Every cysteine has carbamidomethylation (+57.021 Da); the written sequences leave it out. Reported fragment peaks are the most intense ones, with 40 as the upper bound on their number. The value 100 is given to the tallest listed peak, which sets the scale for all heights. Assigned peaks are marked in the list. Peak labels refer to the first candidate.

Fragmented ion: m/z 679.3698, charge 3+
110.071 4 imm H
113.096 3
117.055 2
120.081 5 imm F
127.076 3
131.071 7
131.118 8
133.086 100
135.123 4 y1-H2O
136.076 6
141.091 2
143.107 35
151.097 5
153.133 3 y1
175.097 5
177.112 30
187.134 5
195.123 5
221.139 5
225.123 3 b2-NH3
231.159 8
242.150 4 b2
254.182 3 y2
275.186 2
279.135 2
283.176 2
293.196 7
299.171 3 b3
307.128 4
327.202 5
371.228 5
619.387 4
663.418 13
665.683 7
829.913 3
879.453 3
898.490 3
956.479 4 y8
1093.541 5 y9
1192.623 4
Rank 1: LQGLVSFVVHSQDQIMTK[Label:13C(6)], very likely, 90%
Modified residues: a heavy SILAC label on K18
Theoretical neutral mass: 2035.0868 Da
Error: +0.4 ppm
Bonds covered: 6 of 17
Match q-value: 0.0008
Protein's organism: Mus musculus

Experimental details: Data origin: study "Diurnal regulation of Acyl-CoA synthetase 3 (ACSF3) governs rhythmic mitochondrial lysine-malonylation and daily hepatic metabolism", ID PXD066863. The sample comes from Mus musculus. Sample details: material: liver; genotype: Acsf3 knockdown (sh-Acsf3); time: 21 hour; extract: anti-malonyl-lysine antibody enrichment; spike-in: heavy SILAC liver reference mix. The sample was digested using trypsin. Mass spectrometer: Orbitrap Exploris 480. Fragmentation method: HCD.